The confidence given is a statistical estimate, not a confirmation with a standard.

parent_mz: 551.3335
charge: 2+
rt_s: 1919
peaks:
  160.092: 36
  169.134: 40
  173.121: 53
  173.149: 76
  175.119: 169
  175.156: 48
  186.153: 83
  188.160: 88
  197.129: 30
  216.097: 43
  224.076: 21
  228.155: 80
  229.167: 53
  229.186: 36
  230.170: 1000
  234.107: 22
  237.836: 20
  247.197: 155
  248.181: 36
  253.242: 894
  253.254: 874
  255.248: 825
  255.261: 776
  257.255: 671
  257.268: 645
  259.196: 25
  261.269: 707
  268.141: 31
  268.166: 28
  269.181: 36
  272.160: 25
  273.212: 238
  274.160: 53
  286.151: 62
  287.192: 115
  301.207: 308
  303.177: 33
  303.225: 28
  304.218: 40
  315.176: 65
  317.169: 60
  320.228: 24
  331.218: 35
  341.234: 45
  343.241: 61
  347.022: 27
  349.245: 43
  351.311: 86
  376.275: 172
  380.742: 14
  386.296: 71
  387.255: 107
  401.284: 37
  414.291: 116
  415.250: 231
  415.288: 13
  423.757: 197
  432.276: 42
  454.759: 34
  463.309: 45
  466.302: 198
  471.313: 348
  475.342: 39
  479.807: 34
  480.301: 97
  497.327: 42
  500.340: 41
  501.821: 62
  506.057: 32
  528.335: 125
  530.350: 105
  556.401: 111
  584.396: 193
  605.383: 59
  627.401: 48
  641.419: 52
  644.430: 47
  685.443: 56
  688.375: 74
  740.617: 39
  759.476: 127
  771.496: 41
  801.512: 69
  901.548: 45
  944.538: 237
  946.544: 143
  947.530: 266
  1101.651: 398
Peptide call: [TMT6plex]-AIGITNQR
P(correct): 90%
Runners-up: none in contention
Backbone bonds with an ion: 7 of 7
Ions assigned:
- y1, 175.119
- cleaved tag, 230.170
- a1, 273.212
- y2-NH3, 286.151
- b1, 301.207
- y2, 303.177
- a2, 386.296
- b2, 414.291
- b3, 471.313
- a4, 556.401
- b4, 584.396
- b5, 685.443
- y6, 688.375
- parent, 1101.651

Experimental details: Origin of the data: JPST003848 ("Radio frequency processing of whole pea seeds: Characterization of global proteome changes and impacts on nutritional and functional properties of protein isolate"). Sampled organism(s): Lathyrus oleraceus subsp. oleraceus. Sample details: material: seed protein isolate. The digest was prepared with trypsin. The experiment used Q Exactive as its mass spectrometer.